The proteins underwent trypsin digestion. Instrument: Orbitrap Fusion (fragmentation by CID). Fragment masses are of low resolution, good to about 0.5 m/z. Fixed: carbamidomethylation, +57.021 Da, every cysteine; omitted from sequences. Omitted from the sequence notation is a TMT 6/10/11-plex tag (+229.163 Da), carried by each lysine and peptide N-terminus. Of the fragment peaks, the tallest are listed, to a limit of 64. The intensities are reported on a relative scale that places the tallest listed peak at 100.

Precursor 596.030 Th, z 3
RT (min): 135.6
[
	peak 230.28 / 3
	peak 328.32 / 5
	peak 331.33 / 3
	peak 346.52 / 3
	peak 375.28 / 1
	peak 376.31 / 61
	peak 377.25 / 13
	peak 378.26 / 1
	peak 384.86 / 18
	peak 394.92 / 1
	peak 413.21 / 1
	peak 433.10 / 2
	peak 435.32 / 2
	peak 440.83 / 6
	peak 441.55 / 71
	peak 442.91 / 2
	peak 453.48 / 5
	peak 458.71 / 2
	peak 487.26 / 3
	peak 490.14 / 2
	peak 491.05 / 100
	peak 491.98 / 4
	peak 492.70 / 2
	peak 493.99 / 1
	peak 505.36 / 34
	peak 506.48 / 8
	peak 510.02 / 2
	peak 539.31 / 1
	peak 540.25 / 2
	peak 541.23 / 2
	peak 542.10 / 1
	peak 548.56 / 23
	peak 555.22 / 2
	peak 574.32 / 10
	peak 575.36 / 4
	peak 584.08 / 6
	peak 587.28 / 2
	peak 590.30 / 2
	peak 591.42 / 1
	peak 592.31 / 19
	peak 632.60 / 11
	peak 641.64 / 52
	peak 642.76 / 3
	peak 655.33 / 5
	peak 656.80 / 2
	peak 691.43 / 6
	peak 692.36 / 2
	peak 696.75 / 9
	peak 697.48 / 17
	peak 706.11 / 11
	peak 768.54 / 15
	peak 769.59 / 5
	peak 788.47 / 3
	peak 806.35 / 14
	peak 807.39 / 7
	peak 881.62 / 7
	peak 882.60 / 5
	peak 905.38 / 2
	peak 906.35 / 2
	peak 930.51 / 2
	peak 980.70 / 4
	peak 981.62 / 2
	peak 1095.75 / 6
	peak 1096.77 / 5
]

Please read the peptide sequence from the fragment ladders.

At charge 3+, a precursor m/z of 596.030 gives a neutral mass of 1785.068 Da.

y-ion ladder, read starting at the C-terminus, from H2O plus a proton (19.018):
y1 376.31: +357.29 = K(+229.16)
y2 505.36: +129.05 = E
y3 592.31: +86.95 = S
y4 691.43: +99.12 = V
y5 806.35: +114.92 = D
From the final y ion to the full peptide (MH+): 979.73 = residues not identified by this step

Series: b; read from: N-terminus; start: a proton (1.007):
b1 331.33: +330.32 = T with the terminal +229.16
b ion 655.33: +324.00 = residues not identified by this step
b ion 768.54: +113.21 = L/I
b ion 881.62: +113.08 = L/I
b ion 980.70: +99.08 = V
b ion 1095.75: +115.05 = D

These singly charged ions give only part of the sequence: T[324.00 Da]LLVDVSEK. Each L may be isoleucine.

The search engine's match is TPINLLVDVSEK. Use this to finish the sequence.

324.00 Da is PIN, whose residues add up to 324.180.
The whole peptide comes to 1785.065 Da, against 1785.068 measured.

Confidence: very high, 99%
Labelled peaks: 376.31 is y1, 505.36 is y2, 592.31 is y3, 691.43 is y4, 806.35 is y5, 453.48 is y6²⁺, 331.33 is b1, 655.33 is b4, 768.54 is b5, 384.86 is b5²⁺, 881.62 is b6, 441.55 is b6²⁺, 980.70 is b7, 491.05 is b7²⁺, 1095.75 is b8, 548.56 is b8²⁺, 641.64 is b10²⁺, 706.11 is b11²⁺, 487.26 is y2-H2O, 574.32 is y3-H2O, 788.47 is y5-H2O, 632.60 is b10-H2O²⁺, 377.25 is y1 isotope, 506.48 is y2 isotope, 692.36 is y4 isotope, 769.59 is b5 isotope, 807.39 is y5 isotope, 882.60 is b6 isotope, 981.62 is b7 isotope, 1096.77 is b8 isotope